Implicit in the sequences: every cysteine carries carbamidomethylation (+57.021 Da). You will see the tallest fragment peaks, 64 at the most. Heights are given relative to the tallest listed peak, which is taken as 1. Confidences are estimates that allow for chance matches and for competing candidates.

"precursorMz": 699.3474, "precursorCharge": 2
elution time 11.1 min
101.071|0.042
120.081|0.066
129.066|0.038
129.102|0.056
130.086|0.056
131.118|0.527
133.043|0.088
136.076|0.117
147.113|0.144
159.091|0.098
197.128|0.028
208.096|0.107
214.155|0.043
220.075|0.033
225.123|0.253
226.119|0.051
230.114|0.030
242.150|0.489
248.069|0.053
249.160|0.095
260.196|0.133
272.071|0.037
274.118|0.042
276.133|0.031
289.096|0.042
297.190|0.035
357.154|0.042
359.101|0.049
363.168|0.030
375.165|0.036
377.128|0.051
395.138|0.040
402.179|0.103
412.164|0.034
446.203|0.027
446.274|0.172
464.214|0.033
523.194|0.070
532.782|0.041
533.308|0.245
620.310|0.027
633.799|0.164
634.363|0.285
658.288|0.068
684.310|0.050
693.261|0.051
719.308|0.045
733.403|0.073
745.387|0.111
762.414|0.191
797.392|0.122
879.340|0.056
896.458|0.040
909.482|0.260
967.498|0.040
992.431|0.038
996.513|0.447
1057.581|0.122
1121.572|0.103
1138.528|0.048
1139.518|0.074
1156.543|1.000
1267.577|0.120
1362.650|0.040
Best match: LQCSFQTSWLK (confidence 99%)
Formula: C63H96N16O18S
Theoretical neutral mass: 1396.6809 Da
Explained intensity: 68%
Bonds covered: 8 of 10
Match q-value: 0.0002
Stretches of unproven order: L1-Q2, Q6-T7
Fragment ions: 101.07: imm(Q), 120.08: imm(F), 129.10: y1-H2O, 130.09: y1-NH3, 133.04: imm(C(cam)), 147.11: y1, 159.09: imm(W), 214.16: a2, 220.08: internal CS-CO, 225.12: b2-NH3, 230.11: internal QT, 242.15: b2, 248.07: internal CS, 260.20: y2, 274.12: internal SW, 276.13: internal FQ, 289.10: internal QC, 357.15: internal TSW-H2O, 363.17: internal SFQ, 375.17: internal TSW, 377.13: internal CSF-H2O, 395.14: internal CSF, 402.18: b3, 446.27: y3, 464.21: internal SFQT, 523.19: internal QCSF, 533.31: y4, 633.80: y10-H2O²⁺, 745.39: y6-NH3, 762.41: y6, 909.48: y7, 996.51: y8, 1138.53: y9-H2O, 1139.52: y9-NH3, 1156.54: y9, 1267.58: y10-NH3

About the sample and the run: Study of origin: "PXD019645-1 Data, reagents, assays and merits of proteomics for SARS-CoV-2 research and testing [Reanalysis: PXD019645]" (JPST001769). The enzyme used for digestion was trypsin. Spectra from Orbitrap Fusion Lumos.